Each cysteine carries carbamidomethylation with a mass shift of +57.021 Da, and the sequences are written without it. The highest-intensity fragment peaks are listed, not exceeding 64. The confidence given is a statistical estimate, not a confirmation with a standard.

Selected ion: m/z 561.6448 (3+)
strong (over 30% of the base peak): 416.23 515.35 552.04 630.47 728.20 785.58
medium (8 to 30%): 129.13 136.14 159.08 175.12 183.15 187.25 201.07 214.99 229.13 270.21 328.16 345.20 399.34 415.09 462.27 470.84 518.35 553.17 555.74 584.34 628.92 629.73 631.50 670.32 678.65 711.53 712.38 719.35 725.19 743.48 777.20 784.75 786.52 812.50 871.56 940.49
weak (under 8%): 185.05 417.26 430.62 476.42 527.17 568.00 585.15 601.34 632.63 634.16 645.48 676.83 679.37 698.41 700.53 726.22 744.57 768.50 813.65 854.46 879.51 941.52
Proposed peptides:
* IDVVRNDQIDVAGIR	99%
Modified residues: none | Monoisotopic mass: 1681.9111 Da | Bond coverage: 12 of 14 | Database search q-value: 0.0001 | Precursor neutral mass: 1681.913 Da | Order taken from the database: R5-D7
Assignments:
mz,ion
175.12,y1
345.20,y3
416.23,y4
515.35,y5
630.47,y6
743.48,y7
871.56,y8
628.92,y11(2+)
678.65,y12(2+)
728.20,y13(2+)
785.58,y14(2+)
229.13,b2
328.16,b3
812.50,b7
940.49,b8
470.84,b8(2+)
698.41,b13(2+)
270.21,y2-H2O
854.46,y8-NH3
679.37,b6-H2O
201.07,a2
555.74,precursor-H2O(3+)
417.26,y4+i
631.50,y6+i
744.57,y7+i
813.65,b7+i
941.52,b8+i

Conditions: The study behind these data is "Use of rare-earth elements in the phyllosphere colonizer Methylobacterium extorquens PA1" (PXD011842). The specimen is from Methylorubrum extorquens PA1. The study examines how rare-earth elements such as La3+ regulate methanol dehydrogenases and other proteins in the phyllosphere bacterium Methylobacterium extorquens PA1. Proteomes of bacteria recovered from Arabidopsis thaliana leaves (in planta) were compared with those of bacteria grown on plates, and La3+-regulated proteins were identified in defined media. Sample details: strain: PA1; material: bacterial cells; setting: in planta (Arabidopsis thaliana phyllosphere). The digestion used trypsin. MS/MS on Orbitrap Fusion, fragmentation by HCD. Expect fragment mass errors of up to 0.5 m/z.